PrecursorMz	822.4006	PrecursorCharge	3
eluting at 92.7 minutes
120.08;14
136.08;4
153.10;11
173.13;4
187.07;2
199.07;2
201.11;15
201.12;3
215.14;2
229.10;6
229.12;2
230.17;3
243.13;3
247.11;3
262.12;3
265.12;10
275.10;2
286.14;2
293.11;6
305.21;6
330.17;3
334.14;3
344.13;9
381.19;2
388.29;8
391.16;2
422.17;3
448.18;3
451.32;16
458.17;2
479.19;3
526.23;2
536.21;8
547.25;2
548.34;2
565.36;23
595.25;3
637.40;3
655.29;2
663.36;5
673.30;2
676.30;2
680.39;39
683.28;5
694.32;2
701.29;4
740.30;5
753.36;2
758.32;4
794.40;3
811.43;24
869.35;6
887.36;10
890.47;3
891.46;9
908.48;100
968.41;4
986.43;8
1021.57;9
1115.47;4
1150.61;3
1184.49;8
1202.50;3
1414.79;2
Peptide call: EYFGGFGEVESIELPMDNK(+304.21)
Confidence: 99%
Next best: -
Molecular formula: C105[13C]7H166N22[15N]2O36S; Theoretical neutral mass: 2464.1793 Da; Backbone bonds with an ion: 14 of 18; Neutral mass: 2464.180 Da; Residues the ladder does not order: E1-Y2, F3-F6
Assigned peaks: 120.08 Imm-F, 136.08 Imm-Y, 173.13 int. SI-28, 187.07 int. GE, 201.11 int. PM-28, 201.12 int. SI, 215.14 int. IE-28, 229.10 int. PM, 229.12 int. EV, 243.13 int. IE, 262.12 int. FGG, 265.12 a2, 275.10 b2-18, 286.14 int. GEV, 293.11 b2, 305.21 cleaved tag, 330.17 int. ESI, 334.14 int. FGE, 344.13 int. PMD, 391.16 int. GFGE, 422.17 b3-18, 451.32 y1, 458.17 int. PMDN, 479.19 b4-18, 536.21 b5-18, 548.34 y2-17, 565.36 y2, 663.36 y3-17, 673.30 a6, 680.39 y3, 683.28 b6-18, 701.29 b6, 740.30 b7-18, 758.32 b7, 794.40 y4-17, 811.43 y4, 869.35 b8-18, 887.36 b8, 890.47 y5-18, 891.46 y5-17, 908.48 y5, 968.41 b9-18, 986.43 b9, 1021.57 y6, 1115.47 b10, 1150.61 y7, 1184.49 b11-18, 1202.50 b11

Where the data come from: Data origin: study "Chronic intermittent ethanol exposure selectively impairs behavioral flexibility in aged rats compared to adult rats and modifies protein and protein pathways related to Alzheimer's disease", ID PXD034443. The biological source of the sample is Rattus norvegicus. Recorded for this sample: material: hippocampus; time: young adult (8 weeks old at start); tmt mix: ethanol gavage and water gavage rats; fraction: 14. enzyme=trypsin. Spectra from Q Exactive HF.